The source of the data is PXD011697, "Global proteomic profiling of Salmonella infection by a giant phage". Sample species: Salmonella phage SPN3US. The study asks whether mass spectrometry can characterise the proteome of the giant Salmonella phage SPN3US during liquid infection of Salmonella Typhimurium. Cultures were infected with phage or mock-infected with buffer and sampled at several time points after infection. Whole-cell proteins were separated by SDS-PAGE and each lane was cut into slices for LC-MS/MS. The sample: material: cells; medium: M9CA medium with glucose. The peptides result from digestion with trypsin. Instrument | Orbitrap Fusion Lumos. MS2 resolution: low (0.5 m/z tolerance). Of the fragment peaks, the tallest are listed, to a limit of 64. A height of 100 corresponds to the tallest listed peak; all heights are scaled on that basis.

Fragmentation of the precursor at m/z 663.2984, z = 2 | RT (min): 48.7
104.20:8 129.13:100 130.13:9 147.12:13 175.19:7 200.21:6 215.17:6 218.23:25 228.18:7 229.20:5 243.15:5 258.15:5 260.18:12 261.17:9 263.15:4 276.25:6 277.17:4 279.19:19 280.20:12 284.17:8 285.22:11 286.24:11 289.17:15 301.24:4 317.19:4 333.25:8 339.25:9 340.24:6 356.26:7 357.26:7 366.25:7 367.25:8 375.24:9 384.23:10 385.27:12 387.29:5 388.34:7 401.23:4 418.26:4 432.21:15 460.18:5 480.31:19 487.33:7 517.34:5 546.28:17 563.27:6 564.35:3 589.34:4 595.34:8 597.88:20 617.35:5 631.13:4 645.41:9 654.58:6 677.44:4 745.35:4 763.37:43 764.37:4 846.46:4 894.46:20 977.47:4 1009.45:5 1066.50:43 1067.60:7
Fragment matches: 147.12: y1 | 218.23: y2 | 333.25: y3 | 480.31: y4 | 595.34: y5 | 763.37: y7 | 894.46: y8 | 1009.45: y9 | 1066.50: y10 | 597.88: y11++ | 260.18: b2 | 317.19: b3 | 432.21: b4 | 563.27: b5 | 846.46: b8 | 129.13: y1-H2O | 200.21: y2-H2O | 745.35: y7-H2O | 243.15: b2-NH3 | 546.28: b5-NH3 | 289.17: a3 | 764.37: y7 M+1 | 1067.60: y10 M+1
Sequence: MKGDMPADFDAK 0.99
Theoretical neutral mass: 1324.5792 Da
Explained intensity: 58%
Bond coverage: 10 of 11
Neutral mass: 1324.582 Da